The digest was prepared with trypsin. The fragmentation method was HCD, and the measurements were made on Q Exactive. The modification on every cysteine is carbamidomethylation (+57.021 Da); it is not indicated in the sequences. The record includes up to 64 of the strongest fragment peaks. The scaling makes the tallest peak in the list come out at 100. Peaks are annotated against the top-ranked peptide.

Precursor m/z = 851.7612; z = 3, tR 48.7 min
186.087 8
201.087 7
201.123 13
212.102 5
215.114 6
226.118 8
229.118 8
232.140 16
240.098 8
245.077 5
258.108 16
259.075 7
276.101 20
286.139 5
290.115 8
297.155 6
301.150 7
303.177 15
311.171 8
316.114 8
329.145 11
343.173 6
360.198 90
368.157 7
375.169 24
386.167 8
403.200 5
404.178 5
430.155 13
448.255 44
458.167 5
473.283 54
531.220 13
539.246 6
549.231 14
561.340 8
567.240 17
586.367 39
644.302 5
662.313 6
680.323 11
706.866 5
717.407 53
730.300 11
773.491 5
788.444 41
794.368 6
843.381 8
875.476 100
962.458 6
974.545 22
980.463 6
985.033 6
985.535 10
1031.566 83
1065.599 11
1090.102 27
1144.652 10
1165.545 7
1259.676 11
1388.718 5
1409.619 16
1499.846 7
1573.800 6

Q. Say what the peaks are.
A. y2 +GR 232.140 | y3 +A 303.177 | y4 +G 360.198 | y5 +L 473.283 | y6 +L 586.367 | y7 +M 717.407 | y8 +A 788.444 | y9 +S 875.476 | y10 +V 974.545 | y11 +G 1031.566 | y12 +I 1144.652 | y13 +D 1259.676 | y14 +E 1388.718 | y16 +NA 1573.800 | b5 404.178 | b6 +Y 567.240 | b7 +I 680.323 | b8 +N 794.368 | b10 +SV 980.463 | b12 +NA 1165.545 | b14 +ED 1409.619 | y2-NH3 215.114 | y4-NH3 343.173 | b3-H2O 258.108 | b4-H2O 329.145 | b5-H2O 386.167 | b6-H2O 549.231 | b7-H2O 662.313 | b10-H2O 962.458 | a6 539.246 | int(NA) 186.087 | int(AE) 201.087 | int(DI-CO) 201.123 | int(DI) 229.118 | int(ED) 245.077 | int(DIG) 286.139 | int(SAM) 290.115 | int(NSV) 301.150 | int(AED) 316.114 | int(SAML) 403.200 | int(NAED) 430.155

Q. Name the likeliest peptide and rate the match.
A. SSTAGYINSVNAEDIGVSAMLLGAGR (99%)

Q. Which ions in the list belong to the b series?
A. b5, b6, b7, b8, b10, b12 and b14.

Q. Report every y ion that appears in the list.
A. y2, y3, y4, y5, y6, y7, y8, y9, y10, y11, y12, y13, y14 and y16.

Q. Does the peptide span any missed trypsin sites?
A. No, none.

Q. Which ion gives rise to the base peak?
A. What appears at m/z 875.476 is y9, namely the last 9 residues (SAMLLGAGR), charge 1+.